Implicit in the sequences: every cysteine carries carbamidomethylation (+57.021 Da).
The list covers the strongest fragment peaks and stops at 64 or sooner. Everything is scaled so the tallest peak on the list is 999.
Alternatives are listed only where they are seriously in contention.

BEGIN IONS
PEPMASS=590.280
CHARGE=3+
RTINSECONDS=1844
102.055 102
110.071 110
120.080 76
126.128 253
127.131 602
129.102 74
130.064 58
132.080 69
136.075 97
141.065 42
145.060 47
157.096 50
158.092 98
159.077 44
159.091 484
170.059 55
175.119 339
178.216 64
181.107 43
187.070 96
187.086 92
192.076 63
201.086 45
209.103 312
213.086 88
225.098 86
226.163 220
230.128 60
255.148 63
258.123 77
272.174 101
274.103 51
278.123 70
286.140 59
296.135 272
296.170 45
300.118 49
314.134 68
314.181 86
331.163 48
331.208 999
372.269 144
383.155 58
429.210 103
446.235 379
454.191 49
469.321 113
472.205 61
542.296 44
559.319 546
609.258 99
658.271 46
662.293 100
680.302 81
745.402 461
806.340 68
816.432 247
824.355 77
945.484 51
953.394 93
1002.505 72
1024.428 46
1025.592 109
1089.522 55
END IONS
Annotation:
y1	175.119
y3	331.208
y4	446.235
y5	559.319
y6	745.402
y7	816.432
y8	945.484
y9	1002.505
y10	1089.522
b2	209.103
b3	296.135
b6	609.258
b7	680.302
b9	824.355
b10	953.394
b11	1024.428
b13(2+)	662.293
y1-NH3	158.092
y3-NH3	314.181
y4-NH3	429.210
y5-NH3	542.296
b3-H2O	278.123
b9-H2O	806.340
a2	181.107
internal GV-CO	129.102
internal AS-H2O	141.065
internal SG	145.060
internal GV	157.096
internal AS	159.077
internal GE	187.070
internal EA	201.086
internal PD	213.086
internal HS	225.098
internal AW-CO	230.128
internal AW	258.123
internal SGE	274.103
internal IDG	286.140
internal SPD	300.118
internal PDT	314.134
internal PDTAS	472.205
Imm-E	102.055
Imm-H	110.071
Imm-W	159.091
Candidate sequences: {"AHSPDTASGEAWIDGVR": "very high"}
Calculated mass: 1767.8176 Da; Protein match: TIR domain-containing protein (KCV87_11985, A0AA45LAI1); Location: 190-206; Order not fixed by the main ion series: A1-H2, P4-T6, G15-V16

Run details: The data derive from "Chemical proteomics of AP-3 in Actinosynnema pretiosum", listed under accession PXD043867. Sample: Actinosynnema pretiosum. The sample: strain: ATCC 31280; material: mycelium cell lysate; genotype: wild type; extract: photoaffinity probe pull-down, streptavidin enrichment; tmt mix: dead-YNE control probe (126) and QG-YNE AP-3 probe (127). The peptides result from digestion with trypsin. The instrument in this experiment was Orbitrap Fusion Lumos; ions were fragmented by HCD.